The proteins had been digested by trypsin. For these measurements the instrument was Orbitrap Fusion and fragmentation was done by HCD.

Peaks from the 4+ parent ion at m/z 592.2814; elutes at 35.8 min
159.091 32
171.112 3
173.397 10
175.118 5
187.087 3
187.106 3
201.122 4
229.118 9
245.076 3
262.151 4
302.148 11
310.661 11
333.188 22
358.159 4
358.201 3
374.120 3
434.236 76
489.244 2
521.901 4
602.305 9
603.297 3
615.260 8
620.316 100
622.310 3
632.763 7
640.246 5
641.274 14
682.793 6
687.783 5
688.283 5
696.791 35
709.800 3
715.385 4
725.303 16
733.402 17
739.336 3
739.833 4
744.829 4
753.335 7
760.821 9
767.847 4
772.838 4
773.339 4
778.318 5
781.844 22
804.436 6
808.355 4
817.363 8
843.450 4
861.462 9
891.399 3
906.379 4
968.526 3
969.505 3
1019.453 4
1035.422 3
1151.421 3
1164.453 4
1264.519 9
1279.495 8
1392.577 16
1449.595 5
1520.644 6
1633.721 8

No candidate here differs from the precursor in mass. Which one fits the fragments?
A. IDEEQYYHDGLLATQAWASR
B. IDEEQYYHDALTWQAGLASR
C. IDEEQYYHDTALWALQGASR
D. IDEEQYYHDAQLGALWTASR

IDEEQYYHDAQLGALWTASR (D).

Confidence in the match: 0.99
Matched peaks: 159.091 W immonium, 171.112 int(LG), 175.118 y1, 201.122 a2, 229.118 b2, 245.076 int(DE), 262.151 y2, 302.148 y5-NH3^2, 310.661 y5^2, 333.188 y3, 358.159 b3, 358.201 y6-H2O^2, 374.120 int(DEE), 434.236 y4, 602.305 y5-H2O, 603.297 y5-NH3, 615.260 b5, 620.316 y5, 632.763 b10^2, 687.783 b11-H2O^2, 688.283 b11-NH3^2, 696.791 b11^2, 715.385 y6-H2O, 733.402 y6, 744.829 b12-NH3^2, 753.335 b12^2, 772.838 b13-H2O^2, 773.339 b13-NH3^2, 778.318 b6, 781.844 b13^2, 804.436 y7, 808.355 b14-H2O^2, 817.363 b14^2, 843.450 y8-H2O, 861.462 y8, 1264.519 b10, 1392.577 b11, 1633.721 b14